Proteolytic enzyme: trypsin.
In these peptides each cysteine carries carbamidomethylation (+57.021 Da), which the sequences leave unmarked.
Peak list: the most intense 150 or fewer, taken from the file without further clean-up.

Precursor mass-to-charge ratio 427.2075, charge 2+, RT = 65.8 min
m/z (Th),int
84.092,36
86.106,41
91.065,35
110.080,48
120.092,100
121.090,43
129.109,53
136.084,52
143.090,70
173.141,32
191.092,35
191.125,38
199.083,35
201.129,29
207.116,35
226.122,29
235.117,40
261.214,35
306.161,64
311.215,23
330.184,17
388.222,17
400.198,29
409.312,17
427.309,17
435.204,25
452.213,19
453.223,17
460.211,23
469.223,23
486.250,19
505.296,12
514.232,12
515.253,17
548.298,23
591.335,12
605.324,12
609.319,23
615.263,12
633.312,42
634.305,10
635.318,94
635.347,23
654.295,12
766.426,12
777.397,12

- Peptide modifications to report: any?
  None to report.

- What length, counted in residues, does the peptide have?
  A total of 7 residues.

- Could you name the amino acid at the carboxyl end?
  R, arginine.

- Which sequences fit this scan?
  1. SMSLEMR | high, 99%

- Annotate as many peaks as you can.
  191.092: a2, 306.161: y2, 435.204: y3, 548.298: y4, 635.318: y5

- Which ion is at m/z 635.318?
  Peak at m/z 635.318, assigned y5: the last 5 residues (SLEMR), charge 1+.

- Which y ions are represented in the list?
  y2, y3, y4 and y5.